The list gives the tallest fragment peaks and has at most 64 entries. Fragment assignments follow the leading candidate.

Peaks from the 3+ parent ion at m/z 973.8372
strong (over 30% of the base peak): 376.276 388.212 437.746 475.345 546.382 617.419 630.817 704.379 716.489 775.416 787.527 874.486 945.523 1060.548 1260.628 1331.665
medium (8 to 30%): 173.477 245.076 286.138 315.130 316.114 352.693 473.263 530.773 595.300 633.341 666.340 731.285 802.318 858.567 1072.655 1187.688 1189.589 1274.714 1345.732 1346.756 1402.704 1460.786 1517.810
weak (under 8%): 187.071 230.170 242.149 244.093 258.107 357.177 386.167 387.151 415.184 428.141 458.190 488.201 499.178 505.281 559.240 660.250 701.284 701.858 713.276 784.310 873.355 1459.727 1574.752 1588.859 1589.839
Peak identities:
AD internal	187.071
tag ion	230.170
AAV internal	242.149
AGD internal	244.093
DE internal	245.076
DAA internal	258.107
VAD internal	286.138
AAGD internal	315.130
ADE internal	316.114
AVAD internal	357.177
y1	376.276
ADEA internal	387.151
VADE internal	415.184
y2	475.345
b3	505.281
y3	546.382
y4	617.419
b5	633.341
b6	704.379
y5	716.489
b7	775.416
y6	787.527
y7	858.567
b8	874.486
b9	945.523
b10	1060.548
y9	1072.655
y10	1187.688
b11	1189.589
b12	1260.628
y11	1274.714
b13	1331.665
b14	1402.704
b15	1459.727
y13	1460.786
y14	1517.810
b16	1574.752
Proposed sequence: [+229.1629]-TSSGAAAVADEAAAGDASDVDAAVAAVK[+229.1629]
How sure: 0.99
Error: +0.8 ppm
Cleavages seen: 23 of 27
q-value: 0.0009
Order taken from the database: T1-S3, G4-A5, V20-D21

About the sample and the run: The sample was obtained from Chlamydomonas reinhardtii. Sample conditions: material: extracellular vesicles from culture medium. Enzyme: trypsin. Fragment spectra were generated by HCD and measured on Orbitrap Fusion.